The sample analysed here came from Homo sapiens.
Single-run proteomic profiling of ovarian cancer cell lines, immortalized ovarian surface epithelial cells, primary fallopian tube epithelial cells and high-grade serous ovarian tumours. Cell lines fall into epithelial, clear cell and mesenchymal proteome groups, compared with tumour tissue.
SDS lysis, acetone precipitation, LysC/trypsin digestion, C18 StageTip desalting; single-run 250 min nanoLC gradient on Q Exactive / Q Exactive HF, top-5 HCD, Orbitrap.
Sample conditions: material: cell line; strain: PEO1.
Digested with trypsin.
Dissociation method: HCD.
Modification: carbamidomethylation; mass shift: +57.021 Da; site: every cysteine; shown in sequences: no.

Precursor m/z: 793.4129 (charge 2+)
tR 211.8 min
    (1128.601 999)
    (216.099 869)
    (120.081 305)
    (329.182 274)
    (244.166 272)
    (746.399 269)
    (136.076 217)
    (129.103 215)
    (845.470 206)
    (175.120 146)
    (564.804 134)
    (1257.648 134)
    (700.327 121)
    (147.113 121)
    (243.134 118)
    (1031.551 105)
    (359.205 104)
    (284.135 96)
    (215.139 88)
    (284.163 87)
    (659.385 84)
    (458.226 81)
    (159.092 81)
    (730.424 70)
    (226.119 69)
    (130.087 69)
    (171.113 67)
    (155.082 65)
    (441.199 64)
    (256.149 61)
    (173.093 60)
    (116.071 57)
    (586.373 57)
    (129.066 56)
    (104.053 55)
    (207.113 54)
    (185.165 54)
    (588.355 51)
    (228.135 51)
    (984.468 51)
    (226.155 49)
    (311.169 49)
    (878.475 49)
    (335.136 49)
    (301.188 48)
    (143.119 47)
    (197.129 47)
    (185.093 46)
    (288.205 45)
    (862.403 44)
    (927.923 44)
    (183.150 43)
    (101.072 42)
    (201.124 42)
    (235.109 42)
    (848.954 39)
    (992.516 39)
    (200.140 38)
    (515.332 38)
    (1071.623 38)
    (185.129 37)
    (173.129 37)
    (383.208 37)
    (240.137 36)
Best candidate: TNIEPWVCANIIR
Reliability: 99%
Lower-ranked matches: n/a
Molecular formula: C70H112N20O20S
Theoretical neutral mass: 1584.8082 Da
Intensity explained: 55%
Bond coverage: 10 of 12
Taxon: Homo sapiens
Observed mass: 1584.811 Da
Assigned peaks: y1 +R at 175.12, y2 +I at 288.21, y4 +NI at 515.33, y5 +A at 586.37, y6 +C at 746.40, y7 +V at 845.47, y8 +W at 1031.55, y9 +P at 1128.60, y9^2 at 564.80, y10 +E at 1257.65, b2 +TN at 216.10, b3 +I at 329.18, b4 +E at 458.23, b3-H2O at 311.17, b4-NH3 at 441.20, a3 at 301.19, NI-CO internal at 200.14, IE-CO internal at 215.14, NI internal at 228.14, IE internal at 243.13, PWV internal at 383.21, imm. W at 159.09